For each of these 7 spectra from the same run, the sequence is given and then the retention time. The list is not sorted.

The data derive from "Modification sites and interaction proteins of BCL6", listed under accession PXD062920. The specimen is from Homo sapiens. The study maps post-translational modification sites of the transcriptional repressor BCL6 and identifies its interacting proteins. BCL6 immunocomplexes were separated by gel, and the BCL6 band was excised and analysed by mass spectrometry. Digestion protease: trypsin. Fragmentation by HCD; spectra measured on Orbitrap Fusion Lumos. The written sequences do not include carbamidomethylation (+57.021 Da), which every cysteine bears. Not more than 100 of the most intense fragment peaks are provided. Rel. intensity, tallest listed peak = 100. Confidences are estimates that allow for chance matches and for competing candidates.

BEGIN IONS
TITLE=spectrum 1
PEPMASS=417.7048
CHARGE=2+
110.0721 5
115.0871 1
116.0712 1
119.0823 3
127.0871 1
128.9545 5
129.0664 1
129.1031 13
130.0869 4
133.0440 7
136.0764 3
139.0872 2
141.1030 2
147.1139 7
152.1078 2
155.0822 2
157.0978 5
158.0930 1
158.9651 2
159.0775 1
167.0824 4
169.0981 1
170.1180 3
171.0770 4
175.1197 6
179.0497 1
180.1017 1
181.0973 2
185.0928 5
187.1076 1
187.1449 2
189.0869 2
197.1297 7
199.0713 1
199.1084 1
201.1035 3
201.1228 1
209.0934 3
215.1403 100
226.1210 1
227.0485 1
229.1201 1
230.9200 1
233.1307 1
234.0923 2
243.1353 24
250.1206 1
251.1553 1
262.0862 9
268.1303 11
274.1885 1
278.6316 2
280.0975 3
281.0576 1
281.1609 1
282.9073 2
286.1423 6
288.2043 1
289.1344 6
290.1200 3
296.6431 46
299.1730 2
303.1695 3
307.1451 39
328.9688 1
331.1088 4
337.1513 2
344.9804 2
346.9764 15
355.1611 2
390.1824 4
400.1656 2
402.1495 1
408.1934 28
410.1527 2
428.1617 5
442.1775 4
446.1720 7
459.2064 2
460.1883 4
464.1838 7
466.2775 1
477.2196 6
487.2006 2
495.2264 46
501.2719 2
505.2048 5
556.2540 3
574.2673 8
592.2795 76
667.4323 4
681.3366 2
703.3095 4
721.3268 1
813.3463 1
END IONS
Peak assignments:
m/z 147.1139: y1+ +K
m/z 307.1451: y2+ +C
m/z 408.1934: y3+ +T
m/z 495.2264: y4+ +S
m/z 592.2795: y5+ +P
m/z 296.6431: y5++
m/z 721.3268: y6+ +E
m/z 243.1353: b2+ +LE
m/z 129.1031: y1-H2O+
m/z 130.0869: y1-NH3+
m/z 289.1344: y2-H2O+
m/z 290.1200: y2-NH3+
m/z 390.1824: y3-H2O+
m/z 477.2196: y4-H2O+
m/z 574.2673: y5-H2O+
m/z 703.3095: y6-H2O+
m/z 215.1403: a2+
m/z 157.0978: int. PS-CO
m/z 167.0824: int. PS-H2O
m/z 171.0770: int. ST-H2O
m/z 185.0928: int. PS
m/z 189.0869: int. ST
m/z 234.0923: int. TC-CO
m/z 262.0862: int. TC
m/z 268.1303: int. PST-H2O
m/z 286.1423: int. PST
m/z 446.1720: int. PSTC
m/z 133.0440: imm. C(cam)
Best hit: LEPSTCK, probability 99%
RT (min): 5.2

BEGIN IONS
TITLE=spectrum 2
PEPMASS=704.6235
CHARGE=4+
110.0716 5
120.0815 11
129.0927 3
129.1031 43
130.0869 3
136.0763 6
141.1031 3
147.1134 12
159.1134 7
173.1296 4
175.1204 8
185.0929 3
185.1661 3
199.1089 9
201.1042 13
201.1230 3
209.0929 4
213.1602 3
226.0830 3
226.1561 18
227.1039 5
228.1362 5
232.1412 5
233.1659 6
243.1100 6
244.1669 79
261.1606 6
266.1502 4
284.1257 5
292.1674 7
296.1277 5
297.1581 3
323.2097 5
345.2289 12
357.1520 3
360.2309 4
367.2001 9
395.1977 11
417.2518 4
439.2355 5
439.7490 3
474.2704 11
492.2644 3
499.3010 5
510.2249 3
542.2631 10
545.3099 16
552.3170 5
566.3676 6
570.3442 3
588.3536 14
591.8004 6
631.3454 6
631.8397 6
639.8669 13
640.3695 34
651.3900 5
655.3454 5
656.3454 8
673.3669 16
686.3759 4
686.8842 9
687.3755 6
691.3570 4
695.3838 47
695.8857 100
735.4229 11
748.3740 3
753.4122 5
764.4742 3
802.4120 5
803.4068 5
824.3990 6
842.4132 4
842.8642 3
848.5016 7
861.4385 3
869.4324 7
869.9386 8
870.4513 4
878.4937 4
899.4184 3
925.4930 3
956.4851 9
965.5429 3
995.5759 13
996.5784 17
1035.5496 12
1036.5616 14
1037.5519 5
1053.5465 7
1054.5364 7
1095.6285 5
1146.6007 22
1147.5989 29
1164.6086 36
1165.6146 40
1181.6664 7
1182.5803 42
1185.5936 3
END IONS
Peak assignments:
m/z 175.1204: y1+ +R
m/z 232.1412: y2+ +G
m/z 345.2289: y3+ +L
m/z 474.2704: y4+ +E
m/z 545.3099: y5+ +A
m/z 673.3669: y6+ +Q
m/z 802.4120: y7+ +E
m/z 956.4851: y9+ +GP
m/z 1182.5803: y11+ +PE
m/z 591.8004: y11++
m/z 691.3570: y13++ +AK
m/z 748.3740: y14++ +N
m/z 869.4324: y16++ +NQ
m/z 631.8397: y23++++
m/z 292.1674: b2+ +YK
m/z 439.2355: b3+ +F
m/z 552.3170: b4+ +I
m/z 651.3900: b5+ +V
m/z 764.4742: b6+ +L
m/z 965.5429: b8+ +NS
m/z 753.4122: b13++
m/z 656.3454: y6-NH3+
m/z 803.4068: y15-H2O++
m/z 284.1257: int. PEG
m/z 357.1520: int. NQN
m/z 360.2309: int. FIV
m/z 510.2249: int. PEGPE
m/z 120.0815: imm. F
m/z 136.0763: imm. Y
m/z 869.9386: y16++ isotope
Best hit: YKFIVLNSLNQNAKPEGPEQAELGR, probability 99%
RT (min): 32.0

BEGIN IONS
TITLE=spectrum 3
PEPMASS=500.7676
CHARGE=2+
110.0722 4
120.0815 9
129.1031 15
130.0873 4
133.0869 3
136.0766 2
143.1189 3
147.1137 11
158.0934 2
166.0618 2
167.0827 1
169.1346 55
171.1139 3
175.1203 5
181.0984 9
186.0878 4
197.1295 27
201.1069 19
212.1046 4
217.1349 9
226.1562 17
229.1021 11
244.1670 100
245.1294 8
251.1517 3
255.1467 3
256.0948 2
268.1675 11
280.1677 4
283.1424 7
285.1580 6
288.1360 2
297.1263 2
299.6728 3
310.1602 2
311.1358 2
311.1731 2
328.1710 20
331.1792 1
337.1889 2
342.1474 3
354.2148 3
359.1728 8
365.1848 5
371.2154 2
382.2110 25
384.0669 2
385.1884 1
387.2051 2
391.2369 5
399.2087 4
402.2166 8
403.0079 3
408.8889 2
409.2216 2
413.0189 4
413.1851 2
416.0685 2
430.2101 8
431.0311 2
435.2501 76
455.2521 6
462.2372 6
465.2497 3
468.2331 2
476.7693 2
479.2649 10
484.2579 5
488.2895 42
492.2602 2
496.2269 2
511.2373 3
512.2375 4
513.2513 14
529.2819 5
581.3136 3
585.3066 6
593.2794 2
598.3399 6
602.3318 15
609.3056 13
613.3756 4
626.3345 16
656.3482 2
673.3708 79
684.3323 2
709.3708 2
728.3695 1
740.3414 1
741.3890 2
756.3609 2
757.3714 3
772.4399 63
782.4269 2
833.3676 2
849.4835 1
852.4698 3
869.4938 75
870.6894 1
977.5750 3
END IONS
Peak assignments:
m/z 147.1137: y1+ +K
m/z 244.1670: y2+ +P
m/z 391.2369: y3+ +F
m/z 488.2895: y4+ +P
m/z 602.3318: y5+ +N
m/z 673.3708: y6+ +A
m/z 337.1889: y6++
m/z 772.4399: y7+ +V
m/z 869.4938: y8+ +P
m/z 435.2501: y8++
m/z 229.1021: b2+ +MP
m/z 328.1710: b3+ +V
m/z 399.2087: b4+ +A
m/z 513.2513: b5+ +N
m/z 757.3714: b7+ +PF
m/z 129.1031: y1-H2O+
m/z 130.0873: y1-NH3+
m/z 226.1562: y2-H2O+
m/z 585.3066: y5-NH3+
m/z 656.3482: y6-NH3+
m/z 852.4698: y8-NH3+
m/z 310.1602: b3-H2O+
m/z 496.2269: b5-NH3+
m/z 593.2794: b6-NH3+
m/z 740.3414: b7-NH3+
m/z 201.1069: a2+
m/z 371.2154: a4+
m/z 492.2602: precursor-NH3++
m/z 143.1189: int. VA-CO
m/z 158.0934: int. AN-CO
m/z 169.1346: int. PV-CO
m/z 171.1139: int. VA
m/z 186.0878: int. AN
m/z 197.1295: int. PV
m/z 212.1046: int. NP
m/z 217.1349: int. PF-CO
m/z 245.1294: int. PF
m/z 268.1675: int. PVA
m/z 283.1424: int. ANP
m/z 285.1580: int. VAN
m/z 359.1728: int. NPF
m/z 382.2110: int. PVAN
m/z 430.2101: int. ANPF
m/z 479.2649: int. PVANP
m/z 626.3345: int. PVANPF
m/z 120.0815: imm. F
Best hit: MPVANPFPK, probability 99%
RT (min): 24.2

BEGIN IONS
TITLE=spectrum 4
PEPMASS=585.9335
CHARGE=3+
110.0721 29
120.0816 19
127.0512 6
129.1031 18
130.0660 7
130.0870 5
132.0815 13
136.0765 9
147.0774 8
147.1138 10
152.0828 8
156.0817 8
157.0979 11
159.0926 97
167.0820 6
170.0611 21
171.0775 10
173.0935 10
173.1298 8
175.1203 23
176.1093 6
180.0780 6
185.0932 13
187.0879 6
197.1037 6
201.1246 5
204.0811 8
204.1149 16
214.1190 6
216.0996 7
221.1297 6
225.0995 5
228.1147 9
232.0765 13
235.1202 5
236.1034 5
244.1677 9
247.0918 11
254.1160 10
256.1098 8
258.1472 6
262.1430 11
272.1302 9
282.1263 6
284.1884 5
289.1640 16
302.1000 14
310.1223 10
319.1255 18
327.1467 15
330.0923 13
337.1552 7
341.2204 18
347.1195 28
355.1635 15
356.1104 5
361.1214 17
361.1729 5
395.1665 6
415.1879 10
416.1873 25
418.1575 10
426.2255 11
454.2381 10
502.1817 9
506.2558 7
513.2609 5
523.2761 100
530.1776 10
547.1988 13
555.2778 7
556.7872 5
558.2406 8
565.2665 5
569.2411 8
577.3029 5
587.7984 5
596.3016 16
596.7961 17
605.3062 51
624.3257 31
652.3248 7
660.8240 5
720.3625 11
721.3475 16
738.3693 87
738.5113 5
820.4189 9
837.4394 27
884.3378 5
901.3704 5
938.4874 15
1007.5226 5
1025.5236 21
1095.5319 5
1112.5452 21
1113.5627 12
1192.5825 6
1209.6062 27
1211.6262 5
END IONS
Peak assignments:
m/z 175.1203: y1+ +R
m/z 289.1640: y2+ +N
m/z 426.2255: y3+ +H
m/z 523.2761: y4+ +P
m/z 262.1430: y4++
m/z 624.3257: y5+ +T
m/z 738.3693: y6+ +N
m/z 837.4394: y7+ +V
m/z 938.4874: y8+ +T
m/z 1025.5236: y9+ +S
m/z 513.2609: y9++
m/z 1112.5452: y10+ +S
m/z 1209.6062: y11+ +P
m/z 605.3062: y11++
m/z 347.1195: b2+ +WC
m/z 418.1575: b3+ +A
m/z 547.1988: b4+ +E
m/z 506.2558: y4-NH3+
m/z 720.3625: y6-H2O+
m/z 721.3475: y6-NH3+
m/z 361.1729: y6-NH3++
m/z 820.4189: y7-NH3+
m/z 1095.5319: y10-NH3+
m/z 1192.5825: y11-NH3+
m/z 596.3016: y11-H2O++
m/z 596.7961: y11-NH3++
m/z 660.8240: y12-H2O++
m/z 319.1255: a2+
m/z 157.0979: int. PS-CO
m/z 167.0820: int. PS-H2O
m/z 173.1298: int. TV-CO
m/z 185.0932: int. PS
m/z 201.1246: int. TV
m/z 204.0811: int. CA-CO
m/z 214.1190: int. VN
m/z 216.0996: int. NT
m/z 232.0765: int. CA
m/z 235.1202: int. PH
m/z 361.1214: int. CAE
m/z 110.0721: imm. H
m/z 159.0926: imm. W
Best hit: WCAEPSSTVNTPHNR, probability 99%
RT (min): 10.3

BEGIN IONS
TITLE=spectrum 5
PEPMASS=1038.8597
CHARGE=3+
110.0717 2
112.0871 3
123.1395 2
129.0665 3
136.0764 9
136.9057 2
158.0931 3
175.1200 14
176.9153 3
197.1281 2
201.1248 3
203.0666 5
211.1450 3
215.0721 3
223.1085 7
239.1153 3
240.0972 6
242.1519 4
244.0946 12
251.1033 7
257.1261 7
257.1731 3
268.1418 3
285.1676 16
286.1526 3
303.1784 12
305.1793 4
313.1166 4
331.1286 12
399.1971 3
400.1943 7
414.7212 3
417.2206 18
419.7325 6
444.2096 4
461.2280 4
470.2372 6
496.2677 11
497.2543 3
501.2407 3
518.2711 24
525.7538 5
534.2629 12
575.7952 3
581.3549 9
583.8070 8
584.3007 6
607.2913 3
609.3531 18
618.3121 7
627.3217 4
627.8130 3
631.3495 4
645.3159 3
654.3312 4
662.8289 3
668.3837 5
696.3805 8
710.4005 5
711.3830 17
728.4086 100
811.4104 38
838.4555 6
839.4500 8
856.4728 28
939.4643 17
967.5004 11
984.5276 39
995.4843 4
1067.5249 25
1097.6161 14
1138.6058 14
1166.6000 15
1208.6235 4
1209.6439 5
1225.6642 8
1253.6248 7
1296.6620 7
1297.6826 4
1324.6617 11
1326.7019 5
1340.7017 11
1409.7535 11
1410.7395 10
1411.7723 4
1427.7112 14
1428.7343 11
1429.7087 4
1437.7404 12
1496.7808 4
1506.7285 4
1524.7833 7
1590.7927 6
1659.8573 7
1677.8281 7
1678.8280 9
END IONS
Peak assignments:
m/z 175.1200: y1+ +R
m/z 303.1784: y2+ +Q
m/z 417.2206: y3+ +N
m/z 518.2711: y4+ +T
m/z 631.3495: y5+ +L
m/z 728.4086: y6+ +P
m/z 856.4728: y7+ +Q
m/z 984.5276: y8+ +Q
m/z 1097.6161: y9+ +I
m/z 1225.6642: y10+ +Q
m/z 1340.7017: y11+ +D
m/z 1427.7112: y12+ +S
m/z 1590.7927: y13+ +Y
m/z 1677.8281: y14+ +S
m/z 285.1676: b2+ +RQ
m/z 496.2677: b4+ +PN
m/z 609.3531: b5+ +I
m/z 305.1793: b5++
m/z 696.3805: b6+ +S
m/z 811.4104: b7+ +D
m/z 939.4643: b8+ +Q
m/z 470.2372: b8++
m/z 1067.5249: b9+ +Q
m/z 534.2629: b9++
m/z 1166.6000: b10+ +V
m/z 583.8070: b10++
m/z 1253.6248: b11+ +S
m/z 627.3217: b11++
m/z 1324.6617: b12+ +A
m/z 662.8289: b12++
m/z 1437.7404: b13+ +L
m/z 1524.7833: b14+ +S
m/z 158.0931: y1-NH3+
m/z 286.1526: y2-NH3+
m/z 400.1943: y3-NH3+
m/z 501.2407: y4-NH3+
m/z 710.4005: y6-H2O+
m/z 711.3830: y6-NH3+
m/z 838.4555: y7-H2O+
m/z 839.4500: y7-NH3+
m/z 419.7325: y7-H2O++
m/z 967.5004: y8-NH3+
m/z 1208.6235: y10-NH3+
m/z 268.1418: b2-NH3+
m/z 461.2280: b8-H2O++
m/z 525.7538: b9-NH3++
m/z 618.3121: b11-H2O++
m/z 654.3312: b12-NH3++
m/z 257.1731: a2+
m/z 581.3549: a5+
m/z 668.3837: a6+
m/z 1138.6058: a10+
m/z 1296.6620: a12+
m/z 1409.7535: a13+
m/z 1496.7808: a14+
m/z 201.1248: int. IS
m/z 203.0666: int. SD
m/z 211.1450: int. PL
m/z 223.1085: int. SY-CO
m/z 242.1519: int. QI
m/z 244.0946: int. DQ
m/z 251.1033: int. SY
m/z 257.1261: int. QQ
m/z 313.1166: int. SDQ-H2O
m/z 331.1286: int. SDQ
m/z 444.2096: int. ISDQ
m/z 112.0871: imm. R-NH3
m/z 136.0764: imm. Y
m/z 1678.8280: y14+ isotope
Best hit: RQPNISDQQVSALSYSDQIQQPLTNQR, probability 99%
RT (min): 29.8

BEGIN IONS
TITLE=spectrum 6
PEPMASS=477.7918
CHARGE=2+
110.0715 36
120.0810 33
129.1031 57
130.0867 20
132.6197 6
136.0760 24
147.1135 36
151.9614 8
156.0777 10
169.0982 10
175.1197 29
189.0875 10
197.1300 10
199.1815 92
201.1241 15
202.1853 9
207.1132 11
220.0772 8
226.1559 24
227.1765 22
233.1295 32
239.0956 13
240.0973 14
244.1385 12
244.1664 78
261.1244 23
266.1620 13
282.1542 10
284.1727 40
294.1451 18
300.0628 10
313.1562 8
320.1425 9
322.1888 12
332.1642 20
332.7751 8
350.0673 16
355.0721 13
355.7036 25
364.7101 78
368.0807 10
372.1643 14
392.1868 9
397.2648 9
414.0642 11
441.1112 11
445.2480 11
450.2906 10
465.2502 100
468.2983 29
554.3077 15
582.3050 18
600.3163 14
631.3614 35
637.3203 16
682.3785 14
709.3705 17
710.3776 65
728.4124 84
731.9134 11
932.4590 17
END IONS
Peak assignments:
m/z 147.1135: y1+ +K
m/z 284.1727: y2+ +H
m/z 468.2983: y4+ +AL
m/z 631.3614: y5+ +Y
m/z 728.4124: y6+ +P
m/z 364.7101: y6++
m/z 227.1765: b2+ +LL
m/z 129.1031: y1-H2O+
m/z 130.0867: y1-NH3+
m/z 266.1620: y2-H2O+
m/z 199.1815: a2+
m/z 322.1888: int. ALH
m/z 332.1642: int. PYA
m/z 445.2480: int. LPYA
m/z 582.3050: int. PYALH
m/z 110.0715: imm. H
m/z 136.0760: imm. Y
Best hit: LLPYALHK, probability 98%
RT (min): 17.6

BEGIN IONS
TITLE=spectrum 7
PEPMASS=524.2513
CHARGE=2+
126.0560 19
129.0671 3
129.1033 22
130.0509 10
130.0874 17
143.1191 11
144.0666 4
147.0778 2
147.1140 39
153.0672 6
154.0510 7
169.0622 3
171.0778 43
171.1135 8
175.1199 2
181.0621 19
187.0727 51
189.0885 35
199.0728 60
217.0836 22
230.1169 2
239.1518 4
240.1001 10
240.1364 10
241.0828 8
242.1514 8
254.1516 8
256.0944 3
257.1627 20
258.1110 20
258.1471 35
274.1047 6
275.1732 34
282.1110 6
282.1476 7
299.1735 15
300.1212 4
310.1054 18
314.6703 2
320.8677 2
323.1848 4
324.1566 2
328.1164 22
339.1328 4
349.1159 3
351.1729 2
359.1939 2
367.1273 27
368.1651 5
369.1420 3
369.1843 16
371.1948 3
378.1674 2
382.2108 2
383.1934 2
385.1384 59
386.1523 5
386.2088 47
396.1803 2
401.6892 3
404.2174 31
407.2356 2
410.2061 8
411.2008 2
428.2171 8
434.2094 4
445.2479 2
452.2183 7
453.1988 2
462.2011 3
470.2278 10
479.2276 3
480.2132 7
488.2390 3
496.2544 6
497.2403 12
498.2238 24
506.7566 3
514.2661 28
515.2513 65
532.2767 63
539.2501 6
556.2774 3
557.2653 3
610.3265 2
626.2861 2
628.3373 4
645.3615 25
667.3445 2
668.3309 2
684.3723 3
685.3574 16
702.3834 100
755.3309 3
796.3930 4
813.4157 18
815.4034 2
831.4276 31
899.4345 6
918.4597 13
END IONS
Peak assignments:
m/z 147.1140: y1+ +K
m/z 275.1732: y2+ +Q
m/z 404.2174: y3+ +E
m/z 532.2767: y4+ +Q
m/z 645.3615: y5+ +L
m/z 323.1848: y5++
m/z 702.3834: y6+ +G
m/z 831.4276: y7+ +E
m/z 918.4597: y8+ +S
m/z 217.0836: b2+ +ES
m/z 129.1033: y1-H2O+
m/z 130.0874: y1-NH3+
m/z 257.1627: y2-H2O+
m/z 258.1471: y2-NH3+
m/z 386.2088: y3-H2O+
m/z 514.2661: y4-H2O+
m/z 628.3373: y5-NH3+
m/z 314.6703: y5-NH3++
m/z 684.3723: y6-H2O+
m/z 685.3574: y6-NH3+
m/z 813.4157: y7-H2O+
m/z 199.0728: b2-H2O+
m/z 328.1164: b3-H2O+
m/z 385.1384: b4-H2O+
m/z 498.2238: b5-H2O+
m/z 626.2861: b6-H2O+
m/z 755.3309: b7-H2O+
m/z 189.0885: a2+
m/z 515.2513: precursor-H2O++
m/z 143.1191: int. GL-CO
m/z 169.0622: int. EG-H2O
m/z 171.1135: int. GL
m/z 187.0727: int. EG
m/z 230.1169: int. QE-CO
m/z 240.1001: int. QE-H2O
m/z 242.1514: int. LQ
m/z 256.0944: int. SEG-H2O
m/z 258.1110: int. QE
m/z 274.1047: int. SEG
m/z 299.1735: int. GLQ
m/z 371.1948: int. LQE
m/z 428.2171: int. EGLQ
Best hit: ESEGLQEQK, probability 99%
RT (min): 5.2